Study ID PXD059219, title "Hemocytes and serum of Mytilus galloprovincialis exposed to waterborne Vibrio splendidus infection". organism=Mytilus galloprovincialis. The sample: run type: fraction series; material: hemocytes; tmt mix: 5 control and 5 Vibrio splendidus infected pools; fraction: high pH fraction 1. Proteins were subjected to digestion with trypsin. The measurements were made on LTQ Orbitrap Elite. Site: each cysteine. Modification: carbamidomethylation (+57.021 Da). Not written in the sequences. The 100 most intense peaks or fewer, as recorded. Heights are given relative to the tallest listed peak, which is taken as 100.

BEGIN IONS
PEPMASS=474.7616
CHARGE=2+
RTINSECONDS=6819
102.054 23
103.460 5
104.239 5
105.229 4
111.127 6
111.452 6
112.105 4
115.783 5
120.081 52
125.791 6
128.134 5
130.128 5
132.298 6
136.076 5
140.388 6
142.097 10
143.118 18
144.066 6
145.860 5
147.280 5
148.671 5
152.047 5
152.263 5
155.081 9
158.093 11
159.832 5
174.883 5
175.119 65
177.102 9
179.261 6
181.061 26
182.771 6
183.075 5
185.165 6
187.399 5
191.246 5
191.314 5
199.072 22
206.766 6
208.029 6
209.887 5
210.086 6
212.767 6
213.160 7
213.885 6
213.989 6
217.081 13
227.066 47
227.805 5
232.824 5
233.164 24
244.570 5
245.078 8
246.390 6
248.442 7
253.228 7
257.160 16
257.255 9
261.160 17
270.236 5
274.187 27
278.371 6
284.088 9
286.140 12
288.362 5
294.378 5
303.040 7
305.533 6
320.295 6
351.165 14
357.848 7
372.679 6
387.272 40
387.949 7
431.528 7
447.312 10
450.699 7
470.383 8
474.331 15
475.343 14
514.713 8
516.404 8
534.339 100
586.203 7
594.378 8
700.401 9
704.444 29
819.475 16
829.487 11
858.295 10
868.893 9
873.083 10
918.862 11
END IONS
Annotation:
534.339  y4
175.119  y1
120.081  imm. F
227.066  b2-H2O
387.272  y3
704.444  y6
274.187  y2
233.164  internal-LF-CO
102.054  a1
261.160  internal-LF
819.475  y7
257.160  y2-NH3
217.081  a2
286.140  internal-DGL
158.093  y1-NH3
284.088  b3-H2O
245.078  b2
213.160  internal-LV
185.165  internal-LV-CO
Potential peptides:
#1 EDGLFLVR (confidence 0.99)
PTMs: none
Elemental formula: C43H69N11O13
Precursor mass error: +1.1 ppm
Explained intensity: 49%
Bonds covered: 6 of 7
From protein: Tyrosine-protein kinase (MGAL_10B051733, A0A8B6C3T8)
Protein's organism: Mytilus galloprovincialis
Order not fixed by the main ion series: G3-L4